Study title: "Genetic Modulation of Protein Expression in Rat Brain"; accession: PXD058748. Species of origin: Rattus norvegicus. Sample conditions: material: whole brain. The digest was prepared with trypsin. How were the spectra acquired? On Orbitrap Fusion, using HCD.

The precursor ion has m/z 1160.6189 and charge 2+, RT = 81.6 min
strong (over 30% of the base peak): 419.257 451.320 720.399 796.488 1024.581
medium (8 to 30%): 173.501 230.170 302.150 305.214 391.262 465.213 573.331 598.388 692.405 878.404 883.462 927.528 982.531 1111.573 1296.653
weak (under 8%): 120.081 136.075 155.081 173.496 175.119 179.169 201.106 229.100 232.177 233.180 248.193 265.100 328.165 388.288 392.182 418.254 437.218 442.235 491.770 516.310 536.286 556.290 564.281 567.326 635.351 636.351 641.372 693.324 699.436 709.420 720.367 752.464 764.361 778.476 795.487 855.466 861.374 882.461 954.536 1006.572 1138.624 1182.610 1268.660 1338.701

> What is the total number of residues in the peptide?
Residue count: 15.

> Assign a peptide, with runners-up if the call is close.
[TMTpro]-NPGFYVEANPMPTFK[TMTpro], probability 0.99

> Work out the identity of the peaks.
451.32  y(1)
598.39  y(2)
699.44  y(3)
796.49  y(4)
927.53  y(5)
1024.58  y(6)
1138.62  y(7)
1338.70  y(9)
419.26  b(1)
516.31  b(2)
573.33  b(3)
720.40  b(4)
883.46  b(5)
982.53  b(6)
1111.57  b(7)
1182.61  b(8)
1296.65  b(9)
778.48  y(4)-H2O
1006.57  y(6)-H2O
391.26  a(1)
692.41  a(4)
855.47  a(5)
954.54  a(6)
1268.66  a(9)
155.08  int PG
201.11  int PM-CO
229.10  int PM
302.15  int PGF
392.18  int YVE
465.21  int PGFY
564.28  int PGFYV
693.32  int PGFYVE
120.08  imm F
136.08  imm Y
305.21  tag ion

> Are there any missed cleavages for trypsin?
Missed sites: 0.

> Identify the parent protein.
1-phosphatidylinositol 4,5-bisphosphate phosphodiesterase gamma-1 (Plcg1, P10686), residues 779 to 793.

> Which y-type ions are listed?
y1, y2, y3, y4, y5, y6, y7 and y9.

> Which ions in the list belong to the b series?
b1, b2, b3, b4, b5, b6, b7, b8 and b9.